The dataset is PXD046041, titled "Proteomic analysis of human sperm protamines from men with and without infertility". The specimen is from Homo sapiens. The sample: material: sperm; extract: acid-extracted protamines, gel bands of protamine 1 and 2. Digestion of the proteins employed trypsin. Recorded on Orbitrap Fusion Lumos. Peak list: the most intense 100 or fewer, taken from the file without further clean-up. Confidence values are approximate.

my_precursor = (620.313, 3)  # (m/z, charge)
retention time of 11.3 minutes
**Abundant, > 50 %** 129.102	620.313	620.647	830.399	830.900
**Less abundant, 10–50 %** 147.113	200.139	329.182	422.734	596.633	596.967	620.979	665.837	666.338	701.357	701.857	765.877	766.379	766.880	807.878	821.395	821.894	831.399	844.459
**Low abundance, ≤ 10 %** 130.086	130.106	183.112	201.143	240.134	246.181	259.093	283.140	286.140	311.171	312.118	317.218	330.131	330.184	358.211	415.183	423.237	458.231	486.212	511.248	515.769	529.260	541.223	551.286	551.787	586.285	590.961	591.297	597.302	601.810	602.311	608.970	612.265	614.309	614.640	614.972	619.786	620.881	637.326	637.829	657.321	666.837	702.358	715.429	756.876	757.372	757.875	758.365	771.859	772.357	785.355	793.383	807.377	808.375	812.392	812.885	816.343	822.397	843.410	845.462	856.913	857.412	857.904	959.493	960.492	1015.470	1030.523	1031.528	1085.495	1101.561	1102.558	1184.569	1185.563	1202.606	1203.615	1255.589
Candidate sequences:
1. AKEEAGATAADEGRGQAVK (prob. 99%)
Modified residues: none | Elemental formula: C75H127N25O30 | Cleavages seen: 15 of 18 | Protein: Testis-specific H1 histone (H1-7, Q75WM6) | Location: 204-222
Interpreted peaks:
129.10  y1-H2O
130.09  y1-NH3
130.11  y1-H2O+i
147.11  y1
183.11  b2-NH3
200.14  b2
201.14  b2+i
246.18  y2
259.09  EE internal
311.17  b3-H2O
312.12  EEA-H2O internal
317.22  y3
329.18  b3
330.13  EEA internal
330.18  b3+i
358.21  y7^2
422.73  y8^2
423.24  y8^2+i
511.25  b5-H2O
515.77  y10^2
529.26  b5
551.29  y11^2
551.79  y11^2+i
596.63  y18^3
596.97  y18^3+i
597.30  y18^3+2i
601.81  y12^2
602.31  y12^2+i
614.31  p-H2O^3
614.64  p-NH3^3
614.97  p-NH3^3+i
620.31  p^3
620.65  p^3+i
620.98  p^3+2i
637.33  y13^2
637.83  y13^2+i
657.32  b7
665.84  y14^2
666.34  y14^2+i
666.84  y14^2+2i
701.36  y15^2
701.86  y15^2+i
702.36  y15^2+2i
756.88  y16-H2O^2
757.37  y16-H2O^2+i
757.88  y16-H2O^2+2i
758.37  b8
765.88  y16^2
766.38  y16^2+i
766.88  y16^2+2i
771.86  b16^2
772.36  b16^2+i
807.38  b17^2
807.88  b17^2+i
808.38  b17^2+2i
821.40  y17-H2O^2
821.89  y17-H2O^2+i
822.40  y17-H2O^2+2i
830.40  y17^2
830.90  y17^2+i
831.40  y17^2+2i
844.46  y8
845.46  y8+i
856.91  b18^2
857.41  b18^2+i
959.49  y9
960.49  y9+i
1015.47  b11
1030.52  y10
1031.53  y10+i
1101.56  y11
1102.56  y11+i
1202.61  y12
1203.62  y12+i